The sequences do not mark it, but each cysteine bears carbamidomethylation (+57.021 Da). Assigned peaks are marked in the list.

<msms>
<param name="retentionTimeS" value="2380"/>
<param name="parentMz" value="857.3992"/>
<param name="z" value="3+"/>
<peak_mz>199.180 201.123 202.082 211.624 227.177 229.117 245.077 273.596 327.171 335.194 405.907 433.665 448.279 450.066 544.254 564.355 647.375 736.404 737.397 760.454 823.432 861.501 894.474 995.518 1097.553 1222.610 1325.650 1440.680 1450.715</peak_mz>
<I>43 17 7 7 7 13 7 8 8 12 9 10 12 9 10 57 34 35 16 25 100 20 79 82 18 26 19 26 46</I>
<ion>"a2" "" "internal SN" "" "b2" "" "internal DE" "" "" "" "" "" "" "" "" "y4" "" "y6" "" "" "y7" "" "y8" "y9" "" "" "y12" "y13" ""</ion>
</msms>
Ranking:
* LIDESSNENKDDNTTASGDLYIR (90%)
Precursor error: -0.9 ppm; Explained intensity: 61%; Bonds covered: 8 of 22; Source protein: Transcriptional repressor TUP1 (TUP1, P0CY34); Location: 237-259; Taxon: Candida albicans; Measured neutral mass: 2569.176 Da

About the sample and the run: The biological source of the sample is Candida albicans. Sample conditions: strain: T0; genotype: wild type; material: cells; medium: YPD; time: exponential phase (OD 1.0-1.5). The protease used was trypsin. What were the spectra measured on? Q Exactive.